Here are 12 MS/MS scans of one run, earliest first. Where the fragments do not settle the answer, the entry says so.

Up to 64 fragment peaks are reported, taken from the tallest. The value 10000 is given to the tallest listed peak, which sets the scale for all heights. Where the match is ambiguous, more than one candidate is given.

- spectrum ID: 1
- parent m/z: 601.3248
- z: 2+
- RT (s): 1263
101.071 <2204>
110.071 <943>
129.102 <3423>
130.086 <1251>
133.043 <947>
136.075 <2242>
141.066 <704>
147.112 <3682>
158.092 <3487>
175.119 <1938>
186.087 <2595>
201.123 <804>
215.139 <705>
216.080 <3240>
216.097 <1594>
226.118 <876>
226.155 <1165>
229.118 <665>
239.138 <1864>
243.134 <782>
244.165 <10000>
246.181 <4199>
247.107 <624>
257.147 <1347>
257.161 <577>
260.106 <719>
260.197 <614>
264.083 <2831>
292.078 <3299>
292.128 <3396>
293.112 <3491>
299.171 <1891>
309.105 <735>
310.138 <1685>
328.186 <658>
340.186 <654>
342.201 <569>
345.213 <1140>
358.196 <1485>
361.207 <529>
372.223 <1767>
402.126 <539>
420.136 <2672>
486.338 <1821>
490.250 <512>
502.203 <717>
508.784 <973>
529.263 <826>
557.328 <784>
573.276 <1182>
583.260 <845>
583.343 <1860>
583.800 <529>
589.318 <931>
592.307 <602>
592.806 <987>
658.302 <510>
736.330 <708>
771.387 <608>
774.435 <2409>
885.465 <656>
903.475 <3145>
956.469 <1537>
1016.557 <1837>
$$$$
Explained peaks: none made
Peptide: no reliable match

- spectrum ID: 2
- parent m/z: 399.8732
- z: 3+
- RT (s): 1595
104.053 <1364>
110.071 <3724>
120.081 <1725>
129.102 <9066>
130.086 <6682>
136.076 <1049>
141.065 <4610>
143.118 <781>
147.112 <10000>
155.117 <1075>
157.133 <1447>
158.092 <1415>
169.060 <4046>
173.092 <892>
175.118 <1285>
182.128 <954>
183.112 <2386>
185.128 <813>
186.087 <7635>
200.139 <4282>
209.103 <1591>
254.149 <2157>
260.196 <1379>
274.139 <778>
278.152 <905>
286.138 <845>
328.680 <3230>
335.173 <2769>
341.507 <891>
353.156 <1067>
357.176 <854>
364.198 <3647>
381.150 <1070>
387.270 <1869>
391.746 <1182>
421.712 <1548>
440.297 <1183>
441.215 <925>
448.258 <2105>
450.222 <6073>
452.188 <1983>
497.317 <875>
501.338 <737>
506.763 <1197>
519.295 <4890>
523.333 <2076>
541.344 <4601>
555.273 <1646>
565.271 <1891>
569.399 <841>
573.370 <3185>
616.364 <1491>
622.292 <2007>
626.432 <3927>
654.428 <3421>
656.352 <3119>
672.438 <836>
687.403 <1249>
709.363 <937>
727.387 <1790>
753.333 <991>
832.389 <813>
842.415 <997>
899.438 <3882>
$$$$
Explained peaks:
| m/z | ion |
|---|---|
| 147.112 | y1 |
| 278.152 | y2 |
| 335.173 | y3 |
| 448.258 | y4 |
| 519.295 | y5 |
| 656.352 | y6 |
| 328.680 | y6 2+ |
| 727.387 | y7 |
| 364.198 | y7 2+ |
| 842.415 | y8 |
| 421.712 | y8 2+ |
| 899.438 | y9 |
| 450.222 | y9 2+ |
| 506.763 | y10 2+ |
| 186.087 | b2 |
| 129.102 | y1-H2O |
| 130.086 | y1-NH3 |
| 441.215 | y9-H2O 2+ |
| 555.273 | y11-NH3 2+ |
| 169.060 | b2-NH3 |
| 158.092 | a2 |
| 157.133 | int(AL-CO) |
| 185.128 | int(AL) |
| 209.103 | int(AH) |
| 286.138 | int(IGD) |
| 357.176 | int(IGDA) |
| 381.150 | int(GDAH) |
| 104.053 | Imm-M |
| 110.071 | Imm-H |
Peptide: ANIGDAHALGMK [0.99]

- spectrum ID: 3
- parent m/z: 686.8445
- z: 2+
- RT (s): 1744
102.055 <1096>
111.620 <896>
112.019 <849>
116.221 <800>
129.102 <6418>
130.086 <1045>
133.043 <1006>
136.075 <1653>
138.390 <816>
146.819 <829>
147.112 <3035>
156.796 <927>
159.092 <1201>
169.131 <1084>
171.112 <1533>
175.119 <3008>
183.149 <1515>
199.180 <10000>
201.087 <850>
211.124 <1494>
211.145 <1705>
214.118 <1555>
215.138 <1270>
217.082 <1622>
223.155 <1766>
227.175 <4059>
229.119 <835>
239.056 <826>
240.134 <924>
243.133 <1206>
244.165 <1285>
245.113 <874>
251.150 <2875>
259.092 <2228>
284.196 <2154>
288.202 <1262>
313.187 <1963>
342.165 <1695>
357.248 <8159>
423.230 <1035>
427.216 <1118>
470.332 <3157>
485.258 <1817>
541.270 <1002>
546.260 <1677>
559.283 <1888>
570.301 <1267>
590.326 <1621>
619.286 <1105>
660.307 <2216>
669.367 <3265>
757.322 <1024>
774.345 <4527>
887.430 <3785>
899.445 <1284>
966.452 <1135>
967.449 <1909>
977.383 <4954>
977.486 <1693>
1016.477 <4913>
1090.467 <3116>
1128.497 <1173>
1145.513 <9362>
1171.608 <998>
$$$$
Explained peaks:
| m/z | ion |
|---|---|
| 175.119 | y1 |
| 546.260 | y4 |
| 660.307 | y5 |
| 774.345 | y6 |
| 887.430 | y7 |
| 1016.477 | y8 |
| 1145.513 | y9 |
| 227.175 | b2 |
| 485.258 | b4 |
| 757.322 | y6-NH3 |
| 1128.497 | y9-NH3 |
| 199.180 | a2 |
| 102.055 | Imm-E |
Peptide: LIEELNNQNER via the M+1 peak [0.99]

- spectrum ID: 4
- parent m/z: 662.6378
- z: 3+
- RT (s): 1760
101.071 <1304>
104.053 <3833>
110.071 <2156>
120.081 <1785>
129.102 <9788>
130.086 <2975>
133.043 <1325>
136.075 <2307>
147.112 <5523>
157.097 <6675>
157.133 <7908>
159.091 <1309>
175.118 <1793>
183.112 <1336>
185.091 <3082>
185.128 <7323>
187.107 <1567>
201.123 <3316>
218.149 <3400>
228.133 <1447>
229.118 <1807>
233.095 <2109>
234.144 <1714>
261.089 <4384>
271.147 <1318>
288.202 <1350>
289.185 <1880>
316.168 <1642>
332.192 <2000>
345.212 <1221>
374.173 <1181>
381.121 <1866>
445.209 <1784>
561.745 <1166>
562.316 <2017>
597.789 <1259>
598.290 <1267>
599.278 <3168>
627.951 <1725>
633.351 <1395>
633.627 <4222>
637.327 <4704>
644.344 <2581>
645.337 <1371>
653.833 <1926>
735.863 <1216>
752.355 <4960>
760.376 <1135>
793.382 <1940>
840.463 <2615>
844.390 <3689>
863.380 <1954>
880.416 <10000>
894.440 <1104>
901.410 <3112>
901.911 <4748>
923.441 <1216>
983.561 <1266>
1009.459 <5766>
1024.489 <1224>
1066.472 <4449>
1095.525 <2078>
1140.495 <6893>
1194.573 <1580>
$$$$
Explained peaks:
| m/z | ion |
|---|---|
| 147.112 | y1 |
| 218.149 | y2 |
| 332.192 | y3 |
| 637.327 | y6 |
| 752.355 | y7 |
| 880.416 | y8 |
| 1009.459 | y9 |
| 1066.472 | y10 |
| 1194.573 | y11 |
| 597.789 | y11 2+ |
| 735.863 | y13 2+ |
| 844.390 | y15 2+ |
| 901.410 | y16 2+ |
| 633.627 | y17 3+ |
| 185.091 | b2 |
| 129.102 | y1-H2O |
| 130.086 | y1-NH3 |
| 201.123 | y2-NH3 |
| 863.380 | y8-NH3 |
| 157.097 | a2 |
| 381.121 | int(GC(cam)Y) |
| 101.071 | Imm-Q |
| 120.081 | Imm-F |
| 133.043 | Imm-C(cam) |
| 136.075 | Imm-Y |
| 598.290 | y11 2+ iso1 |
| 901.911 | y16 2+ iso1 |
Peptide: SPNGC(cam)YLKGEQN(deam)GTFNAK [0.99]

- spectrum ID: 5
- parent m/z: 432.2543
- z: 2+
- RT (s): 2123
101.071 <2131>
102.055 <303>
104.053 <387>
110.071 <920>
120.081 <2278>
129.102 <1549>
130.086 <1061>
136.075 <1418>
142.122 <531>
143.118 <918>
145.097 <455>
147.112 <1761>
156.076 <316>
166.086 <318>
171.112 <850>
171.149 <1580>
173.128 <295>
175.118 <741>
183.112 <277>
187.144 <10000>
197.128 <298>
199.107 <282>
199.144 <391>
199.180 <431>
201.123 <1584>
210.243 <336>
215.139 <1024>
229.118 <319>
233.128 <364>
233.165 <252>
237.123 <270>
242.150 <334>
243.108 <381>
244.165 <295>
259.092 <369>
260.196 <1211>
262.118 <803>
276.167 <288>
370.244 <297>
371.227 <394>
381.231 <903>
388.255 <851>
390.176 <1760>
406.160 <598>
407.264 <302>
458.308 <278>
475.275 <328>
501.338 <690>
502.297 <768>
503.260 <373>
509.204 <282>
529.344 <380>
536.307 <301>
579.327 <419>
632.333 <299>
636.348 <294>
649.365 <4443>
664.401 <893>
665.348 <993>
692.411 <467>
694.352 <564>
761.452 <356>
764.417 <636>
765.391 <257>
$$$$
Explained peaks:
| m/z | ion |
|---|---|
| 147.112 | y1 |
| 260.196 | y2 |
| 388.255 | y4 |
| 501.338 | y5 |
| 664.401 | y6 |
| 761.452 | y7 |
| 381.231 | y7 2+ |
| 199.107 | b2 |
| 129.102 | y1-H2O |
| 130.086 | y1-NH3 |
| 370.244 | y4-H2O |
| 371.227 | y4-NH3 |
| 171.112 | a2 |
| 136.075 | Imm-Y |
Peptide: TPYLAGIK via the M+1 peak [0.99]

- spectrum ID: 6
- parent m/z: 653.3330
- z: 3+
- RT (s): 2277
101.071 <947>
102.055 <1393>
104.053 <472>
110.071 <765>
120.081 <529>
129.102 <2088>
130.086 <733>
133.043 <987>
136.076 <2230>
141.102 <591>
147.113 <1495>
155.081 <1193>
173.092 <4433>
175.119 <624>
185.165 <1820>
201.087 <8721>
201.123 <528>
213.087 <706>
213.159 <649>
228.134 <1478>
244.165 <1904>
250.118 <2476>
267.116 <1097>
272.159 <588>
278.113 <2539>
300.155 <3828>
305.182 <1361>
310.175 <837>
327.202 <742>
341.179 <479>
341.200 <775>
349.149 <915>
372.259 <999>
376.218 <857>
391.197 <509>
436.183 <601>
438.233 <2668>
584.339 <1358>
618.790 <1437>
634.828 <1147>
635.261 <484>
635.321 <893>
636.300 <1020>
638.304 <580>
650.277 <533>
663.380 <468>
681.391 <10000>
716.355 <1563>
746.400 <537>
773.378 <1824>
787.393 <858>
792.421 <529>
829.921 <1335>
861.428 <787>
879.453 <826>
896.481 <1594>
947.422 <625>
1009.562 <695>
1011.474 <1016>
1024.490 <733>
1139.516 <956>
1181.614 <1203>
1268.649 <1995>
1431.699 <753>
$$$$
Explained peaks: none made
Peptide: unassigned

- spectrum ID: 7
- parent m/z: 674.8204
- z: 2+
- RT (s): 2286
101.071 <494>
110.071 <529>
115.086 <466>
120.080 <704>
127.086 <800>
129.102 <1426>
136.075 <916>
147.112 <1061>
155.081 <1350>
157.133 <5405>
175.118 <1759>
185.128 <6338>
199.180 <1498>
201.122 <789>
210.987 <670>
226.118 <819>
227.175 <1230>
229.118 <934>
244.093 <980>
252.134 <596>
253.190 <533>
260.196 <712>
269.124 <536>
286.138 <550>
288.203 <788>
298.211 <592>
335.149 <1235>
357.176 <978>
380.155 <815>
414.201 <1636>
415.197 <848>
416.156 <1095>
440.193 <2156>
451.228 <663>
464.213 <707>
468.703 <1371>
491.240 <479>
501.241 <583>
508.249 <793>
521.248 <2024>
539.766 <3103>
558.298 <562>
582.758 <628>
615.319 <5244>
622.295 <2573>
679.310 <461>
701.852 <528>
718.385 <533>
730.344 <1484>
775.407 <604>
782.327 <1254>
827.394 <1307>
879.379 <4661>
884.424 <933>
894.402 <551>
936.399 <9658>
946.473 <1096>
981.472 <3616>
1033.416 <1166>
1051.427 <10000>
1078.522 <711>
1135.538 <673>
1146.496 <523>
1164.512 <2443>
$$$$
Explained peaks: none made
Peptide: unknown

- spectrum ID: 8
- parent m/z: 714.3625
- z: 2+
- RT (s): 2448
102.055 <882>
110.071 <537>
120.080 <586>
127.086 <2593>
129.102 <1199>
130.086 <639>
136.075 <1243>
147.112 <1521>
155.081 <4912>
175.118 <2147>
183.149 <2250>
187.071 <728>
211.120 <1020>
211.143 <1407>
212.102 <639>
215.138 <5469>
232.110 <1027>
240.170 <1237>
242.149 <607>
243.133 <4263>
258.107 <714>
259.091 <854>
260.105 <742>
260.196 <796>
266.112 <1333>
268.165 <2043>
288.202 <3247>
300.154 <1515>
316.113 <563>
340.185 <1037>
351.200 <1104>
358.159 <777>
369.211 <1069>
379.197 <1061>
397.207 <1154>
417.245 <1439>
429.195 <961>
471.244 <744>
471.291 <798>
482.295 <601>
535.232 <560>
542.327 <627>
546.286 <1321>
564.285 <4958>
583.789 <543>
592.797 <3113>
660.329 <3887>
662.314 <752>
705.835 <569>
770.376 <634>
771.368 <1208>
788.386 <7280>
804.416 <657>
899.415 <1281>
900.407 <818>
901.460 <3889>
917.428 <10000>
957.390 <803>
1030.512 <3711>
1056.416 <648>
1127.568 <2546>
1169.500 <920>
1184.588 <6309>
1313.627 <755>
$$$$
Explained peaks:
| m/z | ion |
|---|---|
| 175.118 | y1 |
| 288.202 | y2 |
| 417.245 | y3 |
| 546.286 | y4 |
| 660.329 | y5 |
| 788.386 | y6 |
| 917.428 | y7 |
| 1030.512 | y8 |
| 1127.568 | y9 |
| 564.285 | y9 2+ |
| 1184.588 | y10 |
| 592.797 | y10 2+ |
| 1313.627 | y11 |
| 243.133 | b2 |
| 300.154 | b3 |
| 397.207 | b4 |
| 770.376 | y6-H2O |
| 771.368 | y6-NH3 |
| 899.415 | y7-H2O |
| 900.407 | y7-NH3 |
| 583.789 | y10-H2O 2+ |
| 379.197 | b4-H2O |
| 215.138 | a2 |
| 369.211 | a4 |
| 127.086 | int(GP-CO) |
| 155.081 | int(GP) |
| 183.149 | int(PL-CO) |
| 187.071 | int(EG) |
| 211.143 | int(PL) |
| 258.107 | int(EQ) |
| 259.091 | int(EE) |
| 268.165 | int(GPL) |
| 340.185 | int(PLE) |
| 102.055 | Imm-E |
Peptide: LEGPLEQNEELR via the M+1 peak [0.99]

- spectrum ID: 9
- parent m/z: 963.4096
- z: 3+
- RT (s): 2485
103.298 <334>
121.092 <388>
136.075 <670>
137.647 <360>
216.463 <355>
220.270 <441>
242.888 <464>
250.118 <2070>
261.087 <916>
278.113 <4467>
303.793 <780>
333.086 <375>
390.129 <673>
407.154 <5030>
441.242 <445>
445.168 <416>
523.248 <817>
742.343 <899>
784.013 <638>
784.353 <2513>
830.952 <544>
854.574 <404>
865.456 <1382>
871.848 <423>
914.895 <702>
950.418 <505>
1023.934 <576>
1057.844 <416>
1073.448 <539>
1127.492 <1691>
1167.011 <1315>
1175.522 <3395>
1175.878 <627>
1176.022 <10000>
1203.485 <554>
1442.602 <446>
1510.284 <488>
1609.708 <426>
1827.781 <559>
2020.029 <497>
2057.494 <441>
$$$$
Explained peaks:
| m/z | ion |
|---|---|
| 742.343 | y7 |
| 1073.448 | y10 |
| 914.895 | y17 2+ |
| 950.418 | y18 2+ |
| 1127.492 | y21 2+ |
| 1176.022 | y22 2+ |
| 278.113 | b2 |
| 407.154 | b3 |
| 1167.011 | y22-H2O 2+ |
| 261.087 | b2-NH3 |
| 390.129 | b3-NH3 |
| 250.118 | a2 |
| 523.248 | int(PPEQA) |
| 136.075 | Imm-Y |
Peptide: NYEMPPEQAPTN(deam)EALESEDHGNEGTK [0.65]

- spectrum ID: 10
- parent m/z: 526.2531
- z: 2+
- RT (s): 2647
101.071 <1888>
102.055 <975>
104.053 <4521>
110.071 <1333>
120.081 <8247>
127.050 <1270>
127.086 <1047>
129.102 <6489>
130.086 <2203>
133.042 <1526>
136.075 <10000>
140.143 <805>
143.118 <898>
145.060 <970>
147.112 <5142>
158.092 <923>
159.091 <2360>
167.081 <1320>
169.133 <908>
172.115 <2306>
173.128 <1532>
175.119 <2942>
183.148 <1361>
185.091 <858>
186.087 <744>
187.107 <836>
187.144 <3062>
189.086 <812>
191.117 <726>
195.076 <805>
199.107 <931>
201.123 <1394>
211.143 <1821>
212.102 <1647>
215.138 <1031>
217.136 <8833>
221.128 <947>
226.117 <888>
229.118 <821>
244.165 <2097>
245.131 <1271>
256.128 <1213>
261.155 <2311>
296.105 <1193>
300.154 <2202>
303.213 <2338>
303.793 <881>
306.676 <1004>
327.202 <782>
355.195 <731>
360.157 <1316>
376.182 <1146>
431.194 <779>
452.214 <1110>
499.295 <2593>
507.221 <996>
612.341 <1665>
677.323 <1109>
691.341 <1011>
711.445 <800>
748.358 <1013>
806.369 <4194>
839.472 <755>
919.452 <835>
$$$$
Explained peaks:
| m/z | ion |
|---|---|
| 147.112 | y1 |
| 261.155 | y2 |
| 376.182 | y3 |
| 507.221 | y4 |
| 691.341 | y6 |
| 806.369 | y7 |
| 919.452 | y8 |
| 245.131 | b2 |
| 360.157 | b3 |
| 431.194 | b4 |
| 129.102 | y1-H2O |
| 130.086 | y1-NH3 |
| 217.136 | a2 |
| 300.154 | int(LDA) |
| 104.053 | Imm-M |
Peptide: MLDALMDNK via the M+1 peak [0.99]

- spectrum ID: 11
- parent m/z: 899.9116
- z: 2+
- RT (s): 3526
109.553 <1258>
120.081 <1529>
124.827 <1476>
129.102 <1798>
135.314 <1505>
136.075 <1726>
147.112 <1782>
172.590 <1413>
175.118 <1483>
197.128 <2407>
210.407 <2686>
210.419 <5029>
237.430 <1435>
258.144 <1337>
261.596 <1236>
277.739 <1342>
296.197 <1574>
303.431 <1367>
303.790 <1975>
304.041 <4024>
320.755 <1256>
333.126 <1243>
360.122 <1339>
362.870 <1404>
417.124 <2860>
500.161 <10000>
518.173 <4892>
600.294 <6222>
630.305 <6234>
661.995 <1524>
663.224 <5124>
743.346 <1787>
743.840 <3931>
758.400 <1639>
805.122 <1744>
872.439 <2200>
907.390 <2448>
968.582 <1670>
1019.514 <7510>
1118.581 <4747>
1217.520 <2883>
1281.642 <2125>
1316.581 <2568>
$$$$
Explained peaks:
| m/z | ion |
|---|---|
| 147.112 | y1 |
| 630.305 | y5 |
| 758.400 | y6 |
| 872.439 | y7 |
| 1019.514 | y8 |
| 1118.581 | y9 |
| 1281.642 | y10 |
| 304.041 | b2 |
| 417.124 | b3 |
| 518.173 | b4 |
| 129.102 | y1-H2O |
| 258.144 | y2-H2O |
| 500.161 | b4-H2O |
| 663.224 | b5-H2O |
| 120.081 | Imm-F |
| 136.075 | Imm-Y |
Peptide: C(pyrocam)C(cam)LTYVFNKPQEEK [0.90]

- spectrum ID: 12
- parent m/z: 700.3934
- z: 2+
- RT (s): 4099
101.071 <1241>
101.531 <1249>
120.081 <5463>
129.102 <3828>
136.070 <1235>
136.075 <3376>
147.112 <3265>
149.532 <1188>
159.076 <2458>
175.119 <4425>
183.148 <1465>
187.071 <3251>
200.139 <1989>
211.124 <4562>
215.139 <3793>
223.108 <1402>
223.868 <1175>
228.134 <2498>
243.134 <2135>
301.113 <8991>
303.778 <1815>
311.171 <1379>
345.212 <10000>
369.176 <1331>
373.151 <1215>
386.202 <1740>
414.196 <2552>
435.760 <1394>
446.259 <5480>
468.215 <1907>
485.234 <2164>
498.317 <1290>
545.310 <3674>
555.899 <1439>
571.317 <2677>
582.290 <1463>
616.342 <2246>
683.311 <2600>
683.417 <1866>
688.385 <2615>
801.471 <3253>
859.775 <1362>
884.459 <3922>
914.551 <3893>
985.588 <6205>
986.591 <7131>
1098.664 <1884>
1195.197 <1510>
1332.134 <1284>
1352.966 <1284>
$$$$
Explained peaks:
| m/z | ion |
|---|---|
| 147.112 | y1 |
| 345.212 | y3 |
| 446.259 | y4 |
| 688.385 | y6 |
| 801.471 | y7 |
| 914.551 | y8 |
| 985.588 | y9 |
| 1098.664 | y10 |
| 187.071 | b2 |
| 301.113 | b3 |
| 414.196 | b4 |
| 485.234 | b5 |
| 129.102 | y1-H2O |
| 159.076 | a2 |
| 386.202 | a4 |
| 200.139 | int(NI-CO) |
| 215.139 | int(LT) |
| 228.134 | int(NI) |
| 243.134 | int(LE) |
| 986.591 | y9 iso1 |
Peptide: DANIALLELTPTK via the M+1 peak [0.99]

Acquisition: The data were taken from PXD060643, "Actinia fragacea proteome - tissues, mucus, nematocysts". The sample analysed here came from Actinia fragacea. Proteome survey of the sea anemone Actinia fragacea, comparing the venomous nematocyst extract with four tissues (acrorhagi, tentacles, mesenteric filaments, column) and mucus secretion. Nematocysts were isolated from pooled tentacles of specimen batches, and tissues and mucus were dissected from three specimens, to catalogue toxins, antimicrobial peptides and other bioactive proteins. Experimental condition: material: nematocysts; extract: SDT buffer protein extract, trypsin digest. Enzymatic digestion was performed using trypsin. Instrument of acquisition: Q Exactive HF.